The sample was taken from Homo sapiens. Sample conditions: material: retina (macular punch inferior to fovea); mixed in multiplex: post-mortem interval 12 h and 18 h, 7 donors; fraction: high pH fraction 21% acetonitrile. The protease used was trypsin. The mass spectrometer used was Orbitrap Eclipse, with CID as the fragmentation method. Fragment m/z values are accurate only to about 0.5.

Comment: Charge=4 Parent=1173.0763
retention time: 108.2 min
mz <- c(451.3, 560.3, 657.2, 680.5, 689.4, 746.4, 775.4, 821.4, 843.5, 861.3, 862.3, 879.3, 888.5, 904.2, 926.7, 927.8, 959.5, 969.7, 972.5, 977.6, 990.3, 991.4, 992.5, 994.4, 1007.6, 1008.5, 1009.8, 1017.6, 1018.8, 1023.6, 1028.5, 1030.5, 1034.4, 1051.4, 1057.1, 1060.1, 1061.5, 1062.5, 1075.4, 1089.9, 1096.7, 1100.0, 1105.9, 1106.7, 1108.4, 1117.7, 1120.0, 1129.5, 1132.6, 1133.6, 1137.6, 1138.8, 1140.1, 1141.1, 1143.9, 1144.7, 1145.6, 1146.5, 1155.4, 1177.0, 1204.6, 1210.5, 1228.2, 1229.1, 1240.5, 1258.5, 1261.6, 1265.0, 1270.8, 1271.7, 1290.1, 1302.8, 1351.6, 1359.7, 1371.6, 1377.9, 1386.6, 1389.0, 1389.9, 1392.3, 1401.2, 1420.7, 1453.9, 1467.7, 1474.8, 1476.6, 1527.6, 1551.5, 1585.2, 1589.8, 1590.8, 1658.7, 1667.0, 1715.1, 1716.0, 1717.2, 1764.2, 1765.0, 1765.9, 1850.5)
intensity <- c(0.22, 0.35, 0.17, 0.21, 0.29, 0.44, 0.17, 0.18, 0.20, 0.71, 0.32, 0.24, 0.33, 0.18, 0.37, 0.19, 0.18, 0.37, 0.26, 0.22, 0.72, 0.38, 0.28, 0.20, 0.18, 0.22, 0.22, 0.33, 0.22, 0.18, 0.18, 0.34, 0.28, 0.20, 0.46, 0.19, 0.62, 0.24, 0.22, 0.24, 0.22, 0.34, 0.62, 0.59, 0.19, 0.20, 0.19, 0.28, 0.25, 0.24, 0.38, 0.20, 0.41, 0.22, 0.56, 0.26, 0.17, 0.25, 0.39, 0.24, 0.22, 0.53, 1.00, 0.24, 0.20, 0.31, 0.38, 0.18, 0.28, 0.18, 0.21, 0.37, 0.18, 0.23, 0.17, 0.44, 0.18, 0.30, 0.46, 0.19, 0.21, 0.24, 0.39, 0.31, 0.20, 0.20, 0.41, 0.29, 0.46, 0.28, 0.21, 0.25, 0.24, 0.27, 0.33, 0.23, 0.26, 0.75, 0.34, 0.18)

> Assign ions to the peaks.
560.3 is y6; 689.4 is y7; 746.4 is y8; 775.4 is b5; 861.3 is y9; 862.3 is y9 isotope; 888.5 is b6; 959.5 is b7; 990.3 is y10; 991.4 is y10 isotope; 1030.5 is b8; 1034.4 is y26^3; 1061.5 is y11; 1062.5 is y11 isotope; 1261.6 is y13; 1265.0 is y21^2; 1359.7 is b11; 1453.9 is b22^2; 1474.8 is b12; 1527.6 is b23^2; 1585.2 is b24^2; 1589.8 is b13; 1590.8 is b13 isotope; 1715.1 is b26^2; 1850.5 is b29^2

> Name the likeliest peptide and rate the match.
[TMTpro]-IGNEGLAADLTDDPDTEEALK[TMTpro]EFDFLVTAEDGEGAGEAR
Confidence in the match: near certain

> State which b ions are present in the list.
b5, b6, b7, b8, b11, b12, b13, b22, b23, b24, b26 and b29.

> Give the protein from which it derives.
Striatin-3 (STRN3, Q13033), residues 283 to 321.

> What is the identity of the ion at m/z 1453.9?
The peak at m/z 1453.9 belongs to b22^2, i.e. the first 22 residues (IGNEGLAADLTDDPDTEEALKE), charge 2+.

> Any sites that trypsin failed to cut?
Yes, 1; the enzyme did not cut after K21.